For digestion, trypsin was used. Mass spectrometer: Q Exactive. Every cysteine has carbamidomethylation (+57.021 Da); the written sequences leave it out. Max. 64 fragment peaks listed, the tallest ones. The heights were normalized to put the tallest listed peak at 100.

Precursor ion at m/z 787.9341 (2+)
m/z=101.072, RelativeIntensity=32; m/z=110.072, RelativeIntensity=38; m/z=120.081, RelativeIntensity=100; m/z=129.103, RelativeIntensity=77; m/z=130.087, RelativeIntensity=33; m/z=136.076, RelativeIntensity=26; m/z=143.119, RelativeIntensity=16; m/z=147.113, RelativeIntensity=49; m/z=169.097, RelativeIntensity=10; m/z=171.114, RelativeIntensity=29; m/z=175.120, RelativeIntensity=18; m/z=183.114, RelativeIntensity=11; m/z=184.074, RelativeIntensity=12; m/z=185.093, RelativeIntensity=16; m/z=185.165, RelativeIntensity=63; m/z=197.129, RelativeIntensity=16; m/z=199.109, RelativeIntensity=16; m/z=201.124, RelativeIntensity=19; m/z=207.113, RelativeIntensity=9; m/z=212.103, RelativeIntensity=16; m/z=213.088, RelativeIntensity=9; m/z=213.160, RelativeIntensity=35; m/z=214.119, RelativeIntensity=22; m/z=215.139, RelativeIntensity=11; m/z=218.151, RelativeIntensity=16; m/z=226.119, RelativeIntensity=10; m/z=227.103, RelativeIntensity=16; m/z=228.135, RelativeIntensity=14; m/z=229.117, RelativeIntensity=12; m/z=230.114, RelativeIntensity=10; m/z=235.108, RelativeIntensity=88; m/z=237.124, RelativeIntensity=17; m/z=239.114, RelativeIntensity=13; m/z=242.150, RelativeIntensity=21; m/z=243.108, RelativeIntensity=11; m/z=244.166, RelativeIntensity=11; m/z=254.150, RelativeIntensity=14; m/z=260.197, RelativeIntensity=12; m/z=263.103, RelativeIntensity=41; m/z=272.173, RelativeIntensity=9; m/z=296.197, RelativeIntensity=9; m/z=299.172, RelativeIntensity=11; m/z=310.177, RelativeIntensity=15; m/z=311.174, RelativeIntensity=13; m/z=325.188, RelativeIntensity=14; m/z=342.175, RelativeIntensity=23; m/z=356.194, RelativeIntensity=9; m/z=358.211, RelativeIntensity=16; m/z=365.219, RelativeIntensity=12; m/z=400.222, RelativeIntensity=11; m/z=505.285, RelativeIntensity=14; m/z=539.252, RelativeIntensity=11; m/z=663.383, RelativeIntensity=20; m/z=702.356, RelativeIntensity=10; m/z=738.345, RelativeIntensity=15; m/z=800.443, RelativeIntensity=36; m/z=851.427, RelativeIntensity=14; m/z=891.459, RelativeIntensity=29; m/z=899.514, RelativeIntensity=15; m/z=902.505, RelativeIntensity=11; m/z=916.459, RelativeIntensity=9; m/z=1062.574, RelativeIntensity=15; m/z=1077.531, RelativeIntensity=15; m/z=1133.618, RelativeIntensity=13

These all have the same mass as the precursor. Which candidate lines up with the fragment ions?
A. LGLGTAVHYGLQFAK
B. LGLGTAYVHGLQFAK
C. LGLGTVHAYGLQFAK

B fits best.

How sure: 99%
Interpreted peaks: 101.072: Q immonium | 110.072: H immonium | 120.081: F immonium | 129.103: y1-H2O | 130.087: y1-NH3 | 136.076: Y immonium | 143.119: a2 | 147.113: y1 | 171.114: b2 | 201.124: y2-NH3 | 212.103: internal GTA-H2O | 218.151: y2 | 228.135: internal GLG | 230.114: internal GTA | 299.172: internal GLQ | 365.219: y3 | 663.383: y6 | 800.443: y7 | 899.514: y8 | 1062.574: y9 | 1133.618: y10